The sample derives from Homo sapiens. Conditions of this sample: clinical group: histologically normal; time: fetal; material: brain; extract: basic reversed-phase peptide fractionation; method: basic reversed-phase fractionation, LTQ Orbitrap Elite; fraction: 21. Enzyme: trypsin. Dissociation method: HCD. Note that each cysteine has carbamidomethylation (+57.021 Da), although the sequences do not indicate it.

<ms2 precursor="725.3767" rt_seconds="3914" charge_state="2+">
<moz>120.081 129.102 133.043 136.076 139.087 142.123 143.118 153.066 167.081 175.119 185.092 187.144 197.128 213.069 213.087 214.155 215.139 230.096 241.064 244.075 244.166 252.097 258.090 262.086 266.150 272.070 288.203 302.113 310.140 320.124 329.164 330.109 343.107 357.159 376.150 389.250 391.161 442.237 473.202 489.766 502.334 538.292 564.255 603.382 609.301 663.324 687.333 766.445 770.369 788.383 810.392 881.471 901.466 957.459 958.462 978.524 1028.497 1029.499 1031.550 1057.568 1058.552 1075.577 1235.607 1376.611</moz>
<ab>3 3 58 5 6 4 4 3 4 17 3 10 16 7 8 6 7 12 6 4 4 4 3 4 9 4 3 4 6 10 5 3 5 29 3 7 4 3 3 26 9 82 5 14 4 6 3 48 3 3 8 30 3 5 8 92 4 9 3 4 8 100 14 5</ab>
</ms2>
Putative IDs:
1. LTCPPDYTLTLR 0.99
Chemical formula: C64H104N16O20S
Calculated monoisotopic mass: 1448.7334 Da
Backbone bonds with an ion: 10 of 11
Residues the ladder does not order: L1-T2
Ions assigned: 133.043 [imm C(cam)], 136.076 [imm Y], 175.119 [y1], 185.092 [internal PD-CO], 187.144 [a2], 197.128 [b2-H2O], 213.087 [internal PD], 215.139 [b2], 230.096 [internal CP-CO], 244.075 [internal TC-H2O], 258.090 [internal CP], 262.086 [internal TC], 288.203 [y2], 310.140 [internal PPD], 357.159 [b3-H2O], 376.150 [internal PDY], 389.250 [y3], 473.202 [internal PPDY], 489.766 [y8^2], 502.334 [y4], 538.292 [y9^2], 603.382 [y5], 609.301 [y10-H2O^2], 687.333 [internal PPDYTL], 766.445 [y6], 881.471 [y7], 978.524 [y8], 1057.568 [y9-H2O], 1058.552 [y9-NH3], 1075.577 [y9], 1235.607 [y10]